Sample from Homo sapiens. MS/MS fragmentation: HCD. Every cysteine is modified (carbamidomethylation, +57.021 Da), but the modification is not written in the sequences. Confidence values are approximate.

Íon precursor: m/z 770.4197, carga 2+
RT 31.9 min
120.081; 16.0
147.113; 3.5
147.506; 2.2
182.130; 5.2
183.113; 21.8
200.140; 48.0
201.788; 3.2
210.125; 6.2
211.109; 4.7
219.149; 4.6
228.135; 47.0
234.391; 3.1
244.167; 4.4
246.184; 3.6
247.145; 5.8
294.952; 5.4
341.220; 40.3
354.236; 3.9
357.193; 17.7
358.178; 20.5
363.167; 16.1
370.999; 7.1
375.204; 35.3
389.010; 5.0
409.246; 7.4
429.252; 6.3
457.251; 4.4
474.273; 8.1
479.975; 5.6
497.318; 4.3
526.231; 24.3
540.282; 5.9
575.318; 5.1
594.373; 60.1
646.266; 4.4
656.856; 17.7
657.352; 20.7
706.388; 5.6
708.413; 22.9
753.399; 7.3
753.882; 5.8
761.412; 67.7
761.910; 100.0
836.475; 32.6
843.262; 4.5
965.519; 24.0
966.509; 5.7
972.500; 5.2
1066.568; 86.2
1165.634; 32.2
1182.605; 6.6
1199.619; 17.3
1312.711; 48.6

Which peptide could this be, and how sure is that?
  QVFVTEQNPRPPK - 99%

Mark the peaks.
761.910 precursor-NH3²⁺, 1066.568 y9, 761.412 precursor-H2O²⁺, 594.373 y5, 1312.711 y11, 200.140 a2, 228.135 b2, 341.220 y3, 375.204 b3, 836.475 y7, 1165.634 y10, 965.519 y8, 708.413 y6, 657.352 y11²⁺ isotope, 358.178 b3-NH3, 357.193 b3-H2O, 656.856 y11²⁺, 1199.619 b10, 120.081 imm F, 474.273 b4, 1182.605 b10-NH3, 210.125 b2-H2O, 247.145 internal-VF, 706.388 y12²⁺, 575.318 b5, 211.109 b2-NH3, 219.149 internal-VF-CO, 244.167 y2, 457.251 b4-NH3, 497.318 y4, 147.113 y1